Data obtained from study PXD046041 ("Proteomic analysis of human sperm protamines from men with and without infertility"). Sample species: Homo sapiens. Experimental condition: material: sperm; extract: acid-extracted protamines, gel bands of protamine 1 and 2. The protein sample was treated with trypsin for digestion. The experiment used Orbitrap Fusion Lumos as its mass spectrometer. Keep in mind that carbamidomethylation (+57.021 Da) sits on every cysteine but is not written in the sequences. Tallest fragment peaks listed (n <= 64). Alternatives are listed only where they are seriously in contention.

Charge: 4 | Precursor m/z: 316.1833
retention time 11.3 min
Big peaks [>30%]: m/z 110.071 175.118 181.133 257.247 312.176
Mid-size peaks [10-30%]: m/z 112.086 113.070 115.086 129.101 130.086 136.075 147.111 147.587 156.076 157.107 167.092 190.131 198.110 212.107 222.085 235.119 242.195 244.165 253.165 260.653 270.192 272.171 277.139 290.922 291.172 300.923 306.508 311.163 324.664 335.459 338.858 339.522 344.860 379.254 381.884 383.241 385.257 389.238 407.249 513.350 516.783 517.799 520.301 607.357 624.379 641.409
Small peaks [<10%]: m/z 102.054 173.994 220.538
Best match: THREPQLRPK
Confidence: firm
Chemical formula: C54H92N20O15 | Calculated monoisotopic mass: 1260.7051 Da | Precursor mass error: -0.8 ppm | Share of listed intensity explained: 30% | From protein: Testis-expressed protein 35 (TEX35, Q5T0J7) | Protein's organism: Homo sapiens | Order taken from the database: H2-R3, E4-P5, L7-R8
Fragment assignments:
102.054,Imm-E
110.071,Imm-H
112.086,Imm-R-NH3
129.101,y1-H2O
130.086,y1-NH3
147.111,y1
198.110,b3++
244.165,y2
290.922,y9++++
291.172,y9++++ 13C
311.163,b5++
383.241,y3-NH3
513.350,y4
624.379,y5-NH3
641.409,y5